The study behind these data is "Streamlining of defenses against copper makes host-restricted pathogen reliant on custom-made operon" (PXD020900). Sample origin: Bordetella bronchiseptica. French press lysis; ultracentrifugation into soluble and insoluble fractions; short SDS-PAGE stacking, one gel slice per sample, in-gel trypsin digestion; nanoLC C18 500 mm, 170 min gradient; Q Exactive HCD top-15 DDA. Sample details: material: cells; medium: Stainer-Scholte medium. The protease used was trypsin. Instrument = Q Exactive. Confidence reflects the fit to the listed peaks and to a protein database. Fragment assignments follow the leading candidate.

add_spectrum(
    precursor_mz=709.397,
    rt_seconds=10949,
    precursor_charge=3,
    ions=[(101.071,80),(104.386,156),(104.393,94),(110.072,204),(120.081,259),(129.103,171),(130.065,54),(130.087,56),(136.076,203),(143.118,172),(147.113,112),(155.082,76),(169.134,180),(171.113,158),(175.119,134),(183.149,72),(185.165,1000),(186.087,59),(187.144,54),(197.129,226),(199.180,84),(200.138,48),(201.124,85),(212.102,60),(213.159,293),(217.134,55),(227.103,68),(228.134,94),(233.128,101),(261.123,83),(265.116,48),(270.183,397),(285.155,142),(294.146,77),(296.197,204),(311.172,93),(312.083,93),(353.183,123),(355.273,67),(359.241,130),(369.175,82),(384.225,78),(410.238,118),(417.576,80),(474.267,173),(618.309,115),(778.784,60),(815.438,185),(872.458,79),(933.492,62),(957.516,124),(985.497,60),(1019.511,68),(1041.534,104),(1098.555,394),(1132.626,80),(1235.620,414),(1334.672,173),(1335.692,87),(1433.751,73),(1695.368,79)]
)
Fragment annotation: y(1) 175.119, y(3) 359.241, y(4) 474.267, y(10) 1041.534, y(11) 1098.555, y(12) 1235.620, y(12)++ 618.309, y(13) 1334.672, y(14) 1433.751, y(16)++ 815.438, y(17)++ 872.458, y(19)++ 957.516, b(2) 213.159, b(3) 270.183, a(2) 185.165, GL-CO internal 143.118, GP internal 155.082, PV-CO internal 169.134, GL internal 171.113, PV internal 197.129, LN-CO internal 200.138, NP internal 212.102, LN internal 228.134, GLN internal 285.155, PVV internal 296.197, NPV internal 311.172, VGLN internal 384.225, NPVV internal 410.238, Imm-Q 101.071, Imm-H 110.072
What it could be:
1. LVGLNPVVVHGGGPQIDDALR - 0.99
Chemical formula: C94H156N28O28
Calculated mass: 2125.1644 Da
Cleavages seen: 12 of 20
Protein match: Acetylglutamate kinase (argB, Q7WEW1)
Position in protein: 62-82
Species: Bordetella bronchiseptica
Precursor neutral mass: 2125.169 Da
Order taken from the database: L1-V2, P6-V7, G12-D17, A19-L20